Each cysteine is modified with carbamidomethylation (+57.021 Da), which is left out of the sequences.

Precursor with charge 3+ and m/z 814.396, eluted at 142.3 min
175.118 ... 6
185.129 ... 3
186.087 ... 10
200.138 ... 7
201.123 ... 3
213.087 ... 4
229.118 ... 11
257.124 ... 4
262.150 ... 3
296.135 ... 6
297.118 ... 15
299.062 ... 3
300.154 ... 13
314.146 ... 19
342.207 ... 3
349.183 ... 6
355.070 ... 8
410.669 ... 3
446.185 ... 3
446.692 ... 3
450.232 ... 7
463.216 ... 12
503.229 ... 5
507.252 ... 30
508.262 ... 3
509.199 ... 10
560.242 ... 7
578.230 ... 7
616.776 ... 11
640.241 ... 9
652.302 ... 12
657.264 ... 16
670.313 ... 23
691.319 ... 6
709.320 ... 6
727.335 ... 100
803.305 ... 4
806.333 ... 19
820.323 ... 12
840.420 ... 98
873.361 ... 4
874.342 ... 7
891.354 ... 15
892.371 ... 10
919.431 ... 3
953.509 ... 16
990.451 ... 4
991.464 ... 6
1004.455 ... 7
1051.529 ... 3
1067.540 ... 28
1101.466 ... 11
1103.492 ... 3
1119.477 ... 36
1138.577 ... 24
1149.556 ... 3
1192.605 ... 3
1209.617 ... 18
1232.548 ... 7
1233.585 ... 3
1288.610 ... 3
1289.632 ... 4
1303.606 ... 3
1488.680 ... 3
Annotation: y1 (175.118); y2 (262.150); y3 (349.183); y4 (450.232); y5 (507.252); y6 (670.313); y7 (727.335); y8 (840.420); y9 (953.509); y10 (1067.540); y11 (1138.577); y12 (1209.617); b2 (186.087); b3 (314.146); b6 (657.264); b7 (820.323); b8 (891.354); b9 (1004.455); b10 (1119.477); b11 (1232.548); b12 (1303.606); b14 (1488.680); y6-H2O (652.302); y7-H2O (709.320); y12-NH3 (1192.605); b3-H2O (296.135); b3-NH3 (297.118); b5-NH3 (509.199); b6-NH3 (640.241); b7-NH3 (803.305); b8-H2O (873.361); b8-NH3 (874.342); b10-H2O (1101.466); int(AL) (185.129); int(LD-CO) (201.123); int(PD) (213.087); int(LD) (229.118); int(AAN) (257.124); int(ALD) (300.154); int(YALD) (463.216); int(PDMYA) (578.230)
Rank 1: QGQPDMYALDLAANILGYGTSSR
P(correct): 99%
Mods: none
Formula: C105H165N29O36S
Theoretical neutral mass: 2440.1693 Da
Explained intensity: 84%
Cleavages seen: 19 of 22
Protein match: Peptidase M16 (B9G79_13250, A0A1Z3NAJ0)
Neutral mass: 2440.166 Da

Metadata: Sample details: organism: Bdellovibrio bacteriovorus; material: cells; extract: whole cell extract; method: Q Exactive, HCD, 120 min gradient. Proteolysis was carried out with trypsin. Fragmentation type: HCD.